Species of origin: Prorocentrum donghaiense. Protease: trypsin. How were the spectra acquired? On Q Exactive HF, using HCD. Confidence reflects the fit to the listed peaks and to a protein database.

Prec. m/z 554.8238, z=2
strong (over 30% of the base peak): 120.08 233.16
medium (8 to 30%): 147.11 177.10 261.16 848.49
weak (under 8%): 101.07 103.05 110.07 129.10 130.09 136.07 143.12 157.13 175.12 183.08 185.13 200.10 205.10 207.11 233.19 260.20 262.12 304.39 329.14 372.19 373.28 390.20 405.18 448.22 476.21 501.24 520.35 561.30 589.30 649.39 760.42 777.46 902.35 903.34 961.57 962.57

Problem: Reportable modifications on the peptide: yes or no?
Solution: None to report.

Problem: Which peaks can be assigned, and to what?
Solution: 101.07 (imm Q); 120.08 (imm F); 129.10 (y1-H2O+); 130.09 (y1-NH3+); 147.11 (y1+); 157.13 (internal-LA-CO); 185.13 (internal-LA); 200.10 (internal-AQ); 233.16 (a2+); 260.20 (y2+); 261.16 (b2+); 329.14 (internal-AQE); 372.19 (internal-EFL-H2O); 373.28 (y3+); 390.20 (internal-EFL); 405.18 (internal-QEF); 476.21 (internal-AQEF); 520.35 (y4+); 561.30 (a5+); 589.30 (b5+); 649.39 (y5+); 760.42 (y6-NH3+); 777.46 (y6+); 848.49 (y7+); 961.57 (y8+); 962.57 (y8+ isotope)

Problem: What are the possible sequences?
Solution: FLAQEFLLK
Assignment confidence: 0.99